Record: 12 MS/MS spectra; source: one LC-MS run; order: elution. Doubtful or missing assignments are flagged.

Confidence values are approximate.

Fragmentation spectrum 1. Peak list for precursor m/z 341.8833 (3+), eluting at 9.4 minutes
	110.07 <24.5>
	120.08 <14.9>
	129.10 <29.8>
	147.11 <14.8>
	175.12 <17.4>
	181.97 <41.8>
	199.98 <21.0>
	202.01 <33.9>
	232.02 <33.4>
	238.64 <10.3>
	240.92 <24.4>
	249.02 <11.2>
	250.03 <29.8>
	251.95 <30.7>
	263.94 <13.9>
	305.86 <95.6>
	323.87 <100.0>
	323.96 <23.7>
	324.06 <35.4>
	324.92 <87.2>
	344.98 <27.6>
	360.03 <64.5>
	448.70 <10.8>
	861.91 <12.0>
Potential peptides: no peptide assigned
Precursor neutral mass: 1022.628 Da

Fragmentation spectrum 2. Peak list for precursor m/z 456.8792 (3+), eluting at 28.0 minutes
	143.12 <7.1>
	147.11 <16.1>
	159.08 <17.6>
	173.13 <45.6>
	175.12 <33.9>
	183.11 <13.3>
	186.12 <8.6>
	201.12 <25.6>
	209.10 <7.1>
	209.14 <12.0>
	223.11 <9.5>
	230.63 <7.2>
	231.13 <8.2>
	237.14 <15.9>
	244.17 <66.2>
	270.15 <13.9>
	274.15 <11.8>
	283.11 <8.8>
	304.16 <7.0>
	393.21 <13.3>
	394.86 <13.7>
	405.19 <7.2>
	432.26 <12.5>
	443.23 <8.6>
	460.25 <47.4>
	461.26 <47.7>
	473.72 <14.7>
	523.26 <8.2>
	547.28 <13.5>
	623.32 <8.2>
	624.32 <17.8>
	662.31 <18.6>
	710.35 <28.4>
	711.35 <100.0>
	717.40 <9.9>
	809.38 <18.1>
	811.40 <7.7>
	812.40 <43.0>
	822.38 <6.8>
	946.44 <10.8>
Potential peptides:
1. SNDPDLNEAHTR - 30%
Precursor neutral mass: 1367.616 Da
Ion assignments: 175.12 = y1
Likely also present: VTSYPSTR (2+, m/z 455.74): 201.12 = b2, 460.25 = y4, 623.32 = y5, 710.35 = y6, 811.40 = y7

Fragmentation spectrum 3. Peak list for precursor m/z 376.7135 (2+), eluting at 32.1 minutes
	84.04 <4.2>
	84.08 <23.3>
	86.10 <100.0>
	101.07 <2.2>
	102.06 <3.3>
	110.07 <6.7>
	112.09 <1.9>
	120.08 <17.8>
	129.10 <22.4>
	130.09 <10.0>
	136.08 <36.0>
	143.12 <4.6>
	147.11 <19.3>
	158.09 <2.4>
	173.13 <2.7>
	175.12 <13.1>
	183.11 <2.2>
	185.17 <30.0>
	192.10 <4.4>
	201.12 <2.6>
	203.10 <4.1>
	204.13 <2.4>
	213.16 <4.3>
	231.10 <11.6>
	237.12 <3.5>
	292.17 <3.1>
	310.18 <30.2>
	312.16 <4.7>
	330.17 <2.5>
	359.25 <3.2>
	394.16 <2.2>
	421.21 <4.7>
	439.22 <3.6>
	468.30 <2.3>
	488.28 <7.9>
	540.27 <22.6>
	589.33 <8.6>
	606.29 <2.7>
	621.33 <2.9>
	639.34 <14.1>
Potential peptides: no peptide assigned
Precursor neutral mass: 751.412 Da

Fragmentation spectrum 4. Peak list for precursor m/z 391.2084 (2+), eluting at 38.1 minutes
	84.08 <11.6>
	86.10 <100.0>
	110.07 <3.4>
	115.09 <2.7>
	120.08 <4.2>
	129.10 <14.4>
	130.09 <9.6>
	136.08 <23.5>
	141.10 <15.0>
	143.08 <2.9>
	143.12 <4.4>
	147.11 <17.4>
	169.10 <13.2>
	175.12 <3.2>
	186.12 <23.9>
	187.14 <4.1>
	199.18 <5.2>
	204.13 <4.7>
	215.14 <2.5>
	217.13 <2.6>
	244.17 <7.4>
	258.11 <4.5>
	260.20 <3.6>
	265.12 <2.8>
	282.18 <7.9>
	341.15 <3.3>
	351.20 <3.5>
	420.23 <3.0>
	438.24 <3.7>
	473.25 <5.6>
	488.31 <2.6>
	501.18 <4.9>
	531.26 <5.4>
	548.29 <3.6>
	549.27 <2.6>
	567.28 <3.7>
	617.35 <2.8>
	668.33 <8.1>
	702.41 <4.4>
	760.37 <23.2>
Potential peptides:
1. LTESFGK - 95%
Elemental formula: C35H56N8O12
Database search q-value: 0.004
Precursor neutral mass: 780.402 Da
Ion assignments: 84.08 = imm K-NH3, 86.10 = imm L/I, 120.08 = imm F, 129.10 = y1-H2O, 130.09 = y1-NH3, 147.11 = y1, 186.12 = y2-H2O, 187.14 = a2, 204.13 = y2, 215.14 = b2, 351.20 = y3, 420.23 = y4-H2O, 438.24 = y4, 549.27 = y5-H2O, 567.28 = y5, 668.33 = y6

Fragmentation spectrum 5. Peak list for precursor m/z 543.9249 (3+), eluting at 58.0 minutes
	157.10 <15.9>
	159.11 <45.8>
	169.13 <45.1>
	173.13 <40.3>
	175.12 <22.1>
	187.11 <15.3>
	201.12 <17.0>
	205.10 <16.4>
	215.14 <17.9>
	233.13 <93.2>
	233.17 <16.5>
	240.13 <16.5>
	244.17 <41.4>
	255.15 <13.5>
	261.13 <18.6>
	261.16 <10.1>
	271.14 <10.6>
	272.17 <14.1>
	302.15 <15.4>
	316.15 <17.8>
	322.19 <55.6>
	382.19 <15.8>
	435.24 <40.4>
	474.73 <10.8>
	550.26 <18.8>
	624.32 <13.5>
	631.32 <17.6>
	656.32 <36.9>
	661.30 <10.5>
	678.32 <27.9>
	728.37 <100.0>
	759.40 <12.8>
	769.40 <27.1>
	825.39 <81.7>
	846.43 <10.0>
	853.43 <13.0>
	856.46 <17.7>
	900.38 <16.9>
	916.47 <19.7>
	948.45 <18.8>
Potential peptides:
1. MLHLETGDEQTMPK - 60%
Precursor neutral mass: 1628.753 Da
Ion assignments: 244.17 = y2, 382.19 = b3, 624.32 = b5
Likely also present: M(+15.99)IFQDYPR (2+, m/z 543.26): 175.12 = y1, 261.13 = b2, 272.17 = y2, 435.24 = y3, 550.26 = y4, 678.32 = y5, 825.39 = y6

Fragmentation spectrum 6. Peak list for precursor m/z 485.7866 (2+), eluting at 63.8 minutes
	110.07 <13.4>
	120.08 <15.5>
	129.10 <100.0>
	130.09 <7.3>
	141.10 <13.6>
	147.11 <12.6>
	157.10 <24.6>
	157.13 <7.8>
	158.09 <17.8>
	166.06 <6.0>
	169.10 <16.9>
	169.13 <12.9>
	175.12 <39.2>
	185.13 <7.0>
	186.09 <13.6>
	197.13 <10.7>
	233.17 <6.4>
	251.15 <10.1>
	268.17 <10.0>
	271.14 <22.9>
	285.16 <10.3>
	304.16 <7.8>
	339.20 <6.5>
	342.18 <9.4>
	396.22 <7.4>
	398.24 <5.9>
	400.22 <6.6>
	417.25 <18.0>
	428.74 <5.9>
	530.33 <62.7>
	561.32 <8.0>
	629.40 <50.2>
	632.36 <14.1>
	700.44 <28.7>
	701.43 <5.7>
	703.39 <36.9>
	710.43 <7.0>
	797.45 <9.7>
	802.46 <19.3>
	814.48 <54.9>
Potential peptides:
1. GVNAVLLER - 99%
Elemental formula: C42H75N13O13
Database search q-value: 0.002
Precursor neutral mass: 969.559 Da
Ion assignments: 129.10 = a2, 157.10 = b2, 158.09 = y1-NH3, 175.12 = y1, 186.09 = internal-NA, 271.14 = b3, 285.16 = internal-VNA, 304.16 = y2, 342.18 = b4, 398.24 = internal-NAVL, 400.22 = y3-NH3, 417.25 = y3, 530.33 = y4, 629.40 = y5, 700.44 = y6, 797.45 = y7-NH3, 814.48 = y7

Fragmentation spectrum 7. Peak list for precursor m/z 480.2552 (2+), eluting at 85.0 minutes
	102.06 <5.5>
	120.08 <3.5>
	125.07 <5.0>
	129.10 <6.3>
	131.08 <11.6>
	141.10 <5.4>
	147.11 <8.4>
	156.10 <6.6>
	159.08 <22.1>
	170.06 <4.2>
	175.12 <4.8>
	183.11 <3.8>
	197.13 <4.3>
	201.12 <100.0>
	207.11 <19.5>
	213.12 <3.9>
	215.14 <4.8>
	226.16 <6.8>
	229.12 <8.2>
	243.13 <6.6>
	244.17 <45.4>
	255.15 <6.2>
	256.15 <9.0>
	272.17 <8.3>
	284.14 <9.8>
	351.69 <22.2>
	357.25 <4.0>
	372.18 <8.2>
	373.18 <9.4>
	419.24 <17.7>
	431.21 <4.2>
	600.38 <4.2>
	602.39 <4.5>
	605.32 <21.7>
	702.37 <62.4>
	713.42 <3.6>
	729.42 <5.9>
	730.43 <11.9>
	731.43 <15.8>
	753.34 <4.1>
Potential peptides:
1. SAVPWFPR - 90%
Elemental formula: C47H66N12O10
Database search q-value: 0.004
Precursor neutral mass: 958.496 Da
Ion assignments: 120.08 = imm F, 131.08 = a2, 159.08 = b2, 175.12 = y1, 255.15 = y2-NH3, 272.17 = y2, 351.69 = y5^2+, 419.24 = y3, 431.21 = internal-PWF, 605.32 = y4, 702.37 = y5

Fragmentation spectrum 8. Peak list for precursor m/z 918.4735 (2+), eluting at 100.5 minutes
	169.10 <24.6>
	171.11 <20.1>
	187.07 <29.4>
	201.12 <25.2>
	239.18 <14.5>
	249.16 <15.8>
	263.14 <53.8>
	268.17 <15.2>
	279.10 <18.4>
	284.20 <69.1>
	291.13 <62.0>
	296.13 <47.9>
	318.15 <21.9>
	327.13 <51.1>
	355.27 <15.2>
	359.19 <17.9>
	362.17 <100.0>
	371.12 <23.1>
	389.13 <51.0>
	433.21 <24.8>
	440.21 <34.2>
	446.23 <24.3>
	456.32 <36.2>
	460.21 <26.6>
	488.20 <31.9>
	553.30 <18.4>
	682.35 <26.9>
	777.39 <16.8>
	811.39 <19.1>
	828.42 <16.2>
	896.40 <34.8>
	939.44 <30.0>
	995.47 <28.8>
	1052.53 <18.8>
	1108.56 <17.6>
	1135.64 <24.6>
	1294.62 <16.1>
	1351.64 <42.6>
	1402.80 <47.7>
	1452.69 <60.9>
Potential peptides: none found
Precursor neutral mass: 1834.932 Da

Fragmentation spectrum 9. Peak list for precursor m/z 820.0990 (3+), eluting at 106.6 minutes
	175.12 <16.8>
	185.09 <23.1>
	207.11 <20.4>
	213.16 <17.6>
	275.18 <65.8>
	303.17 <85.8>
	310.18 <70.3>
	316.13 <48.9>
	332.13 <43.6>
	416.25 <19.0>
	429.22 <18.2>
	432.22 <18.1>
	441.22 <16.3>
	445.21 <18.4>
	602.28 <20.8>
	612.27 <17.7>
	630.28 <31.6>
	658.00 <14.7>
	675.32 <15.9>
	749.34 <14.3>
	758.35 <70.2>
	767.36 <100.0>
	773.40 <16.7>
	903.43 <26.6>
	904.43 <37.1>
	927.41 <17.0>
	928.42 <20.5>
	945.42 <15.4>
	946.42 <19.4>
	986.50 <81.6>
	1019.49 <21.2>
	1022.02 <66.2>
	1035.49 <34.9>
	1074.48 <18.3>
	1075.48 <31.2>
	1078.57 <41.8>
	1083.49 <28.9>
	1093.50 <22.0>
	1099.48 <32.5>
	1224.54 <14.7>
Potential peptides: not identified
Precursor neutral mass: 2457.275 Da

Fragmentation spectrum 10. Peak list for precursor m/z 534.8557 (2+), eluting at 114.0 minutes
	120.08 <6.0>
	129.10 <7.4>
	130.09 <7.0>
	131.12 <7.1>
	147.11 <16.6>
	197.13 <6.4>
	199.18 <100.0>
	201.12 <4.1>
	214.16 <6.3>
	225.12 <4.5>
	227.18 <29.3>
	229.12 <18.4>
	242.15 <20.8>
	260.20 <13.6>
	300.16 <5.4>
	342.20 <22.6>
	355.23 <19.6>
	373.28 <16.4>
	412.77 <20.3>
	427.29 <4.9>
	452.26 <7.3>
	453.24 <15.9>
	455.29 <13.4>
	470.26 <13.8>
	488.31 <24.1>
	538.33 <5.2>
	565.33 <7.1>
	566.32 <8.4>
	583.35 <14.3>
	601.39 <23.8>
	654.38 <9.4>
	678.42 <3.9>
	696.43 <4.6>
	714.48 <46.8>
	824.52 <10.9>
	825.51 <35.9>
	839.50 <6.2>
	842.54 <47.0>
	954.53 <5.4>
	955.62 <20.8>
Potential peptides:
1. ILQLIDLLK - 99%
Elemental formula: C51H93N11O13
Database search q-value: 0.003
Precursor neutral mass: 1067.697 Da
Ion assignments: 129.10 = y1-H2O, 130.09 = y1-NH3, 147.11 = y1, 199.18 = a2, 201.12 = internal-ID-CO, 214.16 = internal-LQ-CO, 227.18 = b2, 229.12 = internal-ID, 242.15 = internal-LQ, 260.20 = y2, 342.20 = internal-LID, 355.23 = b3, 373.28 = y3, 412.77 = y7-H2O^2+, 455.29 = internal-LIDL, 470.26 = internal-QLID, 488.31 = y4, 601.39 = y5, 678.42 = b6-H2O, 696.43 = b6, 714.48 = y6, 824.52 = y7-H2O, 825.51 = y7-NH3, 842.54 = y7, 955.62 = y8

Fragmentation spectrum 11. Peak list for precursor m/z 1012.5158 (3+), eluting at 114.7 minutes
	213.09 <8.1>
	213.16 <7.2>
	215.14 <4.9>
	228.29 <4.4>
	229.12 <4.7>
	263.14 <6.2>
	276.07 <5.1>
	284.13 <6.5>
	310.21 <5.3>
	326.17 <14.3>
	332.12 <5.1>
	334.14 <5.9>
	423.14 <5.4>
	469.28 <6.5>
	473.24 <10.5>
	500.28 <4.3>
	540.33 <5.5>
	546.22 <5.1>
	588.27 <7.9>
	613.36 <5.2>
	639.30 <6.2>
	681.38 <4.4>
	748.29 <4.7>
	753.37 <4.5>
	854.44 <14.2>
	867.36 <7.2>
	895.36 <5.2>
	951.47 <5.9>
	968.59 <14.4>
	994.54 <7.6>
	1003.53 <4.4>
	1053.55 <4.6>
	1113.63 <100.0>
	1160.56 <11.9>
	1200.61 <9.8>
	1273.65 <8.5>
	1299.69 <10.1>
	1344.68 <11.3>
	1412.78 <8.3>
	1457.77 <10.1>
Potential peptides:
1. ETAFDISVASEIMAILALGNDVDDIKER - 60%
Precursor neutral mass: 3034.526 Da
Ion assignments: 213.09 = b2-H2O, 284.13 = b3-H2O, 546.22 = b5-H2O, 1160.56 = y10, 1273.65 = y11, 1344.68 = y12, 1457.77 = y13

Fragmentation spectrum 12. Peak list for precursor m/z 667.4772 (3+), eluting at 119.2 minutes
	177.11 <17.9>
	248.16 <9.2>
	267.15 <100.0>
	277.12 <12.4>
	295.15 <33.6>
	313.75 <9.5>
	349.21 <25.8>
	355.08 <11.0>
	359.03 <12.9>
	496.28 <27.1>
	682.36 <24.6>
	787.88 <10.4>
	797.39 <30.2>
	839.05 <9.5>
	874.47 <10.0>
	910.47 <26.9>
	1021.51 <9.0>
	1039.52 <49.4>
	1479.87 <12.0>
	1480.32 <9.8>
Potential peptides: none found
Precursor neutral mass: 1999.410 Da
Several fragments fit a peptide of similar m/z: FFELDWFTTK (2+, m/z 667.33): 248.16 = y2, 295.15 = b2, 349.21 = y3, 496.28 = y4, 682.36 = y5, 797.39 = y6, 910.47 = y7, 1039.52 = y8

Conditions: In terms of species, the sample is from Bombyx mori. Recorded for this sample: material: whole animal; time: pupa, day 3 post-pupation; stage: pupa. Peptides were produced with trypsin as the protease. Fragment spectra were generated by HCD and measured on Orbitrap Exploris 480.